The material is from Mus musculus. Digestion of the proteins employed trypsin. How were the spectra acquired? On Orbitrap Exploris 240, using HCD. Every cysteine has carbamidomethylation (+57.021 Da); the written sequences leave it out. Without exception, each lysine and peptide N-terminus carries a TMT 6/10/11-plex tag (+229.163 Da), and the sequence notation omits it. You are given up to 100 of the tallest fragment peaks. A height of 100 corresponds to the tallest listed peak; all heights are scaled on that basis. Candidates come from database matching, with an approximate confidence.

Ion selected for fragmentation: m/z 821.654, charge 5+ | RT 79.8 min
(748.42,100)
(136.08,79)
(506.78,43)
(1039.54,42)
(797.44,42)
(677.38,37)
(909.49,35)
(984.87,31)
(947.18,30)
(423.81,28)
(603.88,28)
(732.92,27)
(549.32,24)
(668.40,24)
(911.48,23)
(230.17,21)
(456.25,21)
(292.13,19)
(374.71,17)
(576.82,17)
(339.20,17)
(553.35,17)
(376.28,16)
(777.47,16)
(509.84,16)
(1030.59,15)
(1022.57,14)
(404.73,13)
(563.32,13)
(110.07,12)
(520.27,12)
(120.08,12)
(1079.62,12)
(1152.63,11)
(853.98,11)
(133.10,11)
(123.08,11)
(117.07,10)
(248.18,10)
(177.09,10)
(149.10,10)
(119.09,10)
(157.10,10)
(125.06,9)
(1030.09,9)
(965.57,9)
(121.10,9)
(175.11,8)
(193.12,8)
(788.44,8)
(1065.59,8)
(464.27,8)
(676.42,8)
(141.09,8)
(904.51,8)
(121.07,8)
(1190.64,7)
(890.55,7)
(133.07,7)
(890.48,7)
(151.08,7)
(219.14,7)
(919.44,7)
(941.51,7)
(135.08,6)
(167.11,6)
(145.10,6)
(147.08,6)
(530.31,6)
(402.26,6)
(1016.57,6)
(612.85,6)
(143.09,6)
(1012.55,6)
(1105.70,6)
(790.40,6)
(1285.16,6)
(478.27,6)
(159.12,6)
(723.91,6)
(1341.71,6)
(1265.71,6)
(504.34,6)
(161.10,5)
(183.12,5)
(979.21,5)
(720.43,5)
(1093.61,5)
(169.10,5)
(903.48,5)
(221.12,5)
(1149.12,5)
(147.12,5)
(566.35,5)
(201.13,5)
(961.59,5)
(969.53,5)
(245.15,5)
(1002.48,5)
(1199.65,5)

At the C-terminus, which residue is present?
K, lysine.

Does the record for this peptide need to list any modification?
No, there is none to report.

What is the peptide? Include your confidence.
1. ATFQAYQILIGKDMEETIEEETSGDLKK | high

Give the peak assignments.
F immonium	120.08
Y immonium	136.08
cleaved tag	230.17
YQ internal	292.13
y1	376.28
b2	402.26
y3^2+	423.81
y5^2+	509.84
GKD internal	530.31
b3	549.32
y6^2+	553.35
y7^2+	603.88
y8^2+	668.40
b4	677.38
a5	720.43
y9-H2O^2+	723.91
y9^2+	732.92
b5	748.42
y10-H2O^2+	788.44
y10^2+	797.44
y11^2+	853.98
y17^3+	890.48
y12^2+	904.51
y18^3+	909.49
b6	911.48
y19^3+	947.18
y20^3+	984.87
y21^3+	1022.57
b7	1039.54
y6	1105.70
b16^2+	1149.12
b8	1152.63
b17-H2O^2+	1190.64
b17^2+	1199.65
b9	1265.71

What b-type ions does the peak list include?
b2, b3, b4, b5, b6, b7, b8, b9, b16 and b17.

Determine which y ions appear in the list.
y1, y3, y5, y6, y7, y8, y9, y10, y11, y12, y17, y18, y19, y20 and y21.

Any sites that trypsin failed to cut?
2 skipped, after K12 and K27.